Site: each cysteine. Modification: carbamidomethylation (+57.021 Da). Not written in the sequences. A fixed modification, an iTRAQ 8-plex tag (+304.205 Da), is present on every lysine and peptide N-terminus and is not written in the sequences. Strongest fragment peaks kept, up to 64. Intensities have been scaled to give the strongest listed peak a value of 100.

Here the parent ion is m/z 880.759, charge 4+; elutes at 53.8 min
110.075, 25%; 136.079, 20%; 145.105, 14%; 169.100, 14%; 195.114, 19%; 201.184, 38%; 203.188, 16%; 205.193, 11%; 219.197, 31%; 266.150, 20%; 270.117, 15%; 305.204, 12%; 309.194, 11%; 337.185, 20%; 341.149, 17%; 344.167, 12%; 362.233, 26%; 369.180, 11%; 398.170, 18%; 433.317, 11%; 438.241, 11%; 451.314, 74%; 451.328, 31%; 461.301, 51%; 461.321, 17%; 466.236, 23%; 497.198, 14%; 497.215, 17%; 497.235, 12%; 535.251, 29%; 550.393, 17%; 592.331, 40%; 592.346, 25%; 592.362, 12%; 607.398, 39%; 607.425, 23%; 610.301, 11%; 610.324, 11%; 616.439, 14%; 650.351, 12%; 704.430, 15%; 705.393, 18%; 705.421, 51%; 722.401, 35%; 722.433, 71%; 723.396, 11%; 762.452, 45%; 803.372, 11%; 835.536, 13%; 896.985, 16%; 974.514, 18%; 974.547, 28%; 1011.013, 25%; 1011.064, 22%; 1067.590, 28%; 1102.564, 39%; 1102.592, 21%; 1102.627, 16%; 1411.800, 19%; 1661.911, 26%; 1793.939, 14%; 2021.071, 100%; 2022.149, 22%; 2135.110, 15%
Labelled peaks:
y1 +K	451.314
y2 +V	550.393
y3 +G	607.398
b1 +G	362.233
b2 +V	461.301
b3 +M	592.346
b4 +L	705.421
b5 +G	762.452
b7 +PD	974.514
b8 +Q	1102.592
b11 +PVI	1411.800
b13 +LH	1661.911
b14++ +M	896.985
b16 +LD	2021.071
b16++	1011.064
b17++ +I	1067.590
y4-NH3	704.430
y18-H2O++	1102.627
PPA internal	266.150
PPAA internal	337.185
HMLD internal	497.215
PDQPVI internal	650.351
Peptide call: GVMLGPDQPVILHMLDIPPAAESLNGVK
Reliability: 99%
Mods: only the fixed ones
Chemical formula: C144[13C]14H263N39[15N]2O44S2
Intensity explained: 45%
Protein: Malate dehydrogenase (Ahy_A09g043415, A0A445BI82)
Position in protein: 5-32
Precursor neutral mass: 3519.007 Da
Order not shown by the fragments: P6-D7, P9-I11, L12-H13, L15-D16, P18-N25

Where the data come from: In terms of species, the sample is from Arachis hypogaea. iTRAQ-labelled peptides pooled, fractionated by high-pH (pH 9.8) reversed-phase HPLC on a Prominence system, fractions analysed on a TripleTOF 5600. Sample conditions: run type: fraction series; material: shell; extract: high-pH reversed-phase peptide fraction; itraq channels: mixed treatment conditions. The proteins had been digested by trypsin. Spectra were acquired on TripleTOF 5600.